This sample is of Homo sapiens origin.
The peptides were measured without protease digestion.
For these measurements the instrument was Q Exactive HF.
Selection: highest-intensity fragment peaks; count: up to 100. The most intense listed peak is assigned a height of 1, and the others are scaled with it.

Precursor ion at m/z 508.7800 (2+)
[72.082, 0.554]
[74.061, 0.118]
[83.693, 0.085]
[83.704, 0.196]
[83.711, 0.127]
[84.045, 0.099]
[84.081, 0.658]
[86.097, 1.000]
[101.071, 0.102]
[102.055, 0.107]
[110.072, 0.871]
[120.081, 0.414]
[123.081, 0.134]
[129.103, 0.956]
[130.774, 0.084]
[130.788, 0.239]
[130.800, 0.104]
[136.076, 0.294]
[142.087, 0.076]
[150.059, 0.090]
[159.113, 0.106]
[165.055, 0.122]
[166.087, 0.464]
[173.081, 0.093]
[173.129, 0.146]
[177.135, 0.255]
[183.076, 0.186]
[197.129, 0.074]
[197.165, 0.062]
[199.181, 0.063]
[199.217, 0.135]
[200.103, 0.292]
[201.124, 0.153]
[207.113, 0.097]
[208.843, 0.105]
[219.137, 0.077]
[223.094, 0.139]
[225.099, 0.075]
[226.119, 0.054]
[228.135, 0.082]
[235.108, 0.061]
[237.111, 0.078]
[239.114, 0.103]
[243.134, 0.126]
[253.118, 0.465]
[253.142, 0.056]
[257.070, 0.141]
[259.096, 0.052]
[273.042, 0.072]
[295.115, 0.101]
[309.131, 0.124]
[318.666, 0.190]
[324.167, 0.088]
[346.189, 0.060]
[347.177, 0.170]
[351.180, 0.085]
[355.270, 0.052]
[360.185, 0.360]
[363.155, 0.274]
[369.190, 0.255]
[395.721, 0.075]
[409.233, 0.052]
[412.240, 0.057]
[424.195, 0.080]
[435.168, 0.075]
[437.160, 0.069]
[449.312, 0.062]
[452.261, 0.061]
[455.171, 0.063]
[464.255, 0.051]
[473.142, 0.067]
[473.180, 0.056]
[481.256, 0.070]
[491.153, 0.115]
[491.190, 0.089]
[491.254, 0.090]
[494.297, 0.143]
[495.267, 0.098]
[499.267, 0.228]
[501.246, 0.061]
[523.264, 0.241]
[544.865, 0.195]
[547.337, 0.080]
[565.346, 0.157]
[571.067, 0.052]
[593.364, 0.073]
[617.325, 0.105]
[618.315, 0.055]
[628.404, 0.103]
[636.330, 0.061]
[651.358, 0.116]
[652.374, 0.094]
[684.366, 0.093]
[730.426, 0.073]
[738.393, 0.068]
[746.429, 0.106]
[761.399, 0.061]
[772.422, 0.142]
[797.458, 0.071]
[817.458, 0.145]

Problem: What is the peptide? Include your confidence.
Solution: AQSHVKISF, 0.99

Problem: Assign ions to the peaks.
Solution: 86.10 = immonium L/I, 110.07 = immonium H, 84.08 = immonium K-NH3, 72.08 = immonium V, 253.12 = y2, 166.09 = y1, 120.08 = immonium F, 200.10 = b2, 523.26 = b5, 183.08 = b2-NH3, 817.46 = y7, 494.30 = y4, 651.36 = b6, 746.43 = b7-H2O, 101.07 = immonium Q, 84.05 = immonium Q-NH3, 495.27 = a5, 324.17 = internal SHV, 424.20 = b4, 593.36 = y5, 730.43 = y6, 452.26 = internal SHVK, 235.11 = y2-H2O, 409.23 = y7++, 464.26 = y8-H2O++